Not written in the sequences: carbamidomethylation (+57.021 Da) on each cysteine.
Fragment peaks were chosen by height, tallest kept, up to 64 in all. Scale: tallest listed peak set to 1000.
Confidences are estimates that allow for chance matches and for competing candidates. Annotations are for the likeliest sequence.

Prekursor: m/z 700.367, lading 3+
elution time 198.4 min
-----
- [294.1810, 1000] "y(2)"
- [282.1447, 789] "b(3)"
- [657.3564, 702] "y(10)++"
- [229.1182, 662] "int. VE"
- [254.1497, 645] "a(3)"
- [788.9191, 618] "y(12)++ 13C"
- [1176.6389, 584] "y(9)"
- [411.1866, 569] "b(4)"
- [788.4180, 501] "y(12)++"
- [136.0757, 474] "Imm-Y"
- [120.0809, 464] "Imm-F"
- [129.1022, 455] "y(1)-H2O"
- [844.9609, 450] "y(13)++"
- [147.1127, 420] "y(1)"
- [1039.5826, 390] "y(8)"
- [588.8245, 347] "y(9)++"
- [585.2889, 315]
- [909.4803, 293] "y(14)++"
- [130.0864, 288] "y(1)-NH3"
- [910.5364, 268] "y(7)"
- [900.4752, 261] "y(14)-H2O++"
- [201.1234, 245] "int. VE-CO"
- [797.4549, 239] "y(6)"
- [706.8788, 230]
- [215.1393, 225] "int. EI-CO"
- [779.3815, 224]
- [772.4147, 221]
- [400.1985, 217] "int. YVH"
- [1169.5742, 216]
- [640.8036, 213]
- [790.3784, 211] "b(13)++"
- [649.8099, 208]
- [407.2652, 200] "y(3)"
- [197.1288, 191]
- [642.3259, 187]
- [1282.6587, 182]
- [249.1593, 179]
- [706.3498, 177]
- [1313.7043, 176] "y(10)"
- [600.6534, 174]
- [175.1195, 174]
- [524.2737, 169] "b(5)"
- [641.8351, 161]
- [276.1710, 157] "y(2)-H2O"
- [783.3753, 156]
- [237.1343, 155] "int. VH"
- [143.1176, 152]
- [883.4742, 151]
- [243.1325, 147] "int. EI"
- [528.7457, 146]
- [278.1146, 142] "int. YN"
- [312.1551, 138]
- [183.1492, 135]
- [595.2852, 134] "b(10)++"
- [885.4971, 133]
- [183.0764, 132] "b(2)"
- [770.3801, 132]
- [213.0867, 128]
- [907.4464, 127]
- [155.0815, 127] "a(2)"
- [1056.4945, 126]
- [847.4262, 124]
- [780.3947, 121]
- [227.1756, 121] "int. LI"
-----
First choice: (pyro)-QAVEIYVHHEIYNLIFK - near certain, 99%
Modifications: cyclisation to pyroglutamate on the N-terminus
Theoretical neutral mass: 2098.0888 Da
Cleavages seen: 13 of 16
Protein's organism: Homo sapiens
Neutral mass: 2098.079 Da

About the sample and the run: This one is from Homo sapiens. Experimental condition: run type: fraction series; strain: HEK293; material: cells; dose: 250 µg peptide; fraction: 05. Proteins were cut into peptides with trypsin. Fragment ions were generated by HCD.